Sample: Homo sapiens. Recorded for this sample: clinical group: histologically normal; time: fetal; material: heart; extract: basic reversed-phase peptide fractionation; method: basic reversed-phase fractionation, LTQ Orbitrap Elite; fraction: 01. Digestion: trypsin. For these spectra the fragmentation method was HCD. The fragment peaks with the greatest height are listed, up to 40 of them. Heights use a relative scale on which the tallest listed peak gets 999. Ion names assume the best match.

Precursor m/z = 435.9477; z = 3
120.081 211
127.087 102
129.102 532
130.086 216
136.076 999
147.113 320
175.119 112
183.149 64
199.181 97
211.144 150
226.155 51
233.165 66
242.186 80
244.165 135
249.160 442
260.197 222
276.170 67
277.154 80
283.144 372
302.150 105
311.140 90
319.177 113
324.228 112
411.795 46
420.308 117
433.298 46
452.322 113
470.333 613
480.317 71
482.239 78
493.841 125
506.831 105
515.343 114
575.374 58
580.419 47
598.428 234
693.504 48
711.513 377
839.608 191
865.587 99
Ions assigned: y1 = 147.113; y2 = 260.197; y4 = 470.333; y5 = 598.428; y6 = 711.513; y7 = 839.608; y7++ = 420.308; y8++ = 493.841; y9++ = 575.374; y1-NH3 = 130.086; y2-H2O = 242.186; y4-H2O = 452.322; y7-NH3++ = 411.795; b2-H2O = 302.150; a1 = 129.102; internal-PL-CO = 183.149; internal-PL = 211.144; internal-KP = 226.155; internal-FK = 276.170; internal-YF-CO = 283.144; internal-YF = 311.140; internal-PLL = 324.228; immonium F = 120.081; immonium Y = 136.076
Possible identities:
1. [Carbamyl]-LYFKIKPLLK - confident, 99%
Share of listed intensity explained: 76%; Bonds covered: 8 of 9; Precursor neutral mass: 1304.821 Da; Residues whose order the peaks leave open: P7-L8